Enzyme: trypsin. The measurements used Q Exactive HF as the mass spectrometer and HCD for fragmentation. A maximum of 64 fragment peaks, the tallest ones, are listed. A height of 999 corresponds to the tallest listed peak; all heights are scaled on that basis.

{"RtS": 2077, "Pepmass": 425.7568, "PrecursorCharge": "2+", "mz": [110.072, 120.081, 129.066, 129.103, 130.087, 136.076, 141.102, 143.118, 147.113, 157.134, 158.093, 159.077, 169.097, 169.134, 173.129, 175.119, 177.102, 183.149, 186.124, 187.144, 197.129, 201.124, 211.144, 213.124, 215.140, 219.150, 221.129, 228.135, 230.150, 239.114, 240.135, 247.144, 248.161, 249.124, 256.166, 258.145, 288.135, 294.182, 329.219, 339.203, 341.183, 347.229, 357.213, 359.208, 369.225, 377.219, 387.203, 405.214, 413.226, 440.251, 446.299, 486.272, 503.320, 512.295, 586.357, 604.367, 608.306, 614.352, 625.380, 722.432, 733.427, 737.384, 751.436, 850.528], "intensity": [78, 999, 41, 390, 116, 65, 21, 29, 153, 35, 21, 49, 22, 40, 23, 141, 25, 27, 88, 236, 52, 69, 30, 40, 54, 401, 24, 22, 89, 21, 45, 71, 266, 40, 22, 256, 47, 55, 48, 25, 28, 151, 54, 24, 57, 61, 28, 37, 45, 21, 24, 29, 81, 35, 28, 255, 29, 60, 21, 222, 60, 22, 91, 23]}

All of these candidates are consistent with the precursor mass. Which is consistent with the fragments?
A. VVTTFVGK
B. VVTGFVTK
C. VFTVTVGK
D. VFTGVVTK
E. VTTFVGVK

Choice D (VFTGVVTK). Series b and y, matched ions: 2 for A, 5 for B, 5 for C, 9 for D and 3 for E.

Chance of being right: 0.99
Marked peaks:
y(1) 147.113
y(2) 248.161
y(3) 347.229
y(4) 446.299
y(5) 503.320
y(6) 604.367
y(7) 751.436
b(2) 247.144
b(4) 405.214
y(1)-H2O 129.103
y(1)-NH3 130.087
y(2)-H2O 230.150
y(3)-H2O 329.219
y(4)-NH3 2+ 215.140
y(6)-H2O 586.357
y(7)-H2O 733.427
b(4)-H2O 387.203
b(5)-H2O 486.272
a(2) 219.150
a(4) 377.219
int(TG) 159.077
int(VT-CO) 173.129
int(VT) 201.124
int(FT-CO) 221.129
int(TGV-H2O) 240.135
int(FT) 249.124
int(GVV) 256.166
int(TGV) 258.145
int(TGVV) 357.213
imm(F) 120.081